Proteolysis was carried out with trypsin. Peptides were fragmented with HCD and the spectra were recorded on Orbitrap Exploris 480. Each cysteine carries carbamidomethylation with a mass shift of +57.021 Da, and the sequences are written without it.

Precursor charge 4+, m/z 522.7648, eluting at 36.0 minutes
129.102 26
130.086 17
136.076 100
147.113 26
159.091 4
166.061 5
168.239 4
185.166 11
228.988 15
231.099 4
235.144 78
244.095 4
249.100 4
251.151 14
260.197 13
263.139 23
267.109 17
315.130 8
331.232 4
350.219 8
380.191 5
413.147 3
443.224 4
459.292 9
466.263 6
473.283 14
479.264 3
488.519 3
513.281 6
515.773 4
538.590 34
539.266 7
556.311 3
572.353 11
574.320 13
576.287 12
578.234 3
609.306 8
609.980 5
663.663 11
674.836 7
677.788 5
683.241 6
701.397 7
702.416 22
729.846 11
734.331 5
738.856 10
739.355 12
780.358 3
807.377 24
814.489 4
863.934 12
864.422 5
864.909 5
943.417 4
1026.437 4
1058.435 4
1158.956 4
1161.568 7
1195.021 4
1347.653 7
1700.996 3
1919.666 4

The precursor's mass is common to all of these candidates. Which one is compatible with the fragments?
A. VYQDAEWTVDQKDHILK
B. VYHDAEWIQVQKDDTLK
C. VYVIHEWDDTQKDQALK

Final answer: C, VYVIHEWDDTQKDQALK. Per candidate, the matched b and y ions number 5 for A, 6 for B and 17 for C.

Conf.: near certain
Peak identities:
147.11 → y1
260.20 → y2
331.23 → y3
459.29 → y4
574.32 → y5
702.42 → y6
466.26 → y8²⁺
1161.57 → y10
1347.65 → y11
738.86 → y12²⁺
807.38 → y13²⁺
538.59 → y13³⁺
863.93 → y14²⁺
576.29 → y14³⁺
609.31 → y15³⁺
663.66 → y16³⁺
263.14 → b2
129.10 → y1-H2O
130.09 → y1-NH3
556.31 → y5-H2O
729.85 → y12-H2O²⁺
235.14 → a2
244.10 → int DQ
249.10 → int HE-H2O
251.15 → int IH
267.11 → int HE
315.13 → int DQA
350.22 → int VIH
380.19 → int IHE
443.22 → int KDQA
479.26 → int VIHE
513.28 → int YVIH
136.08 → immonium Y
159.09 → immonium W
739.36 → y12²⁺ iso1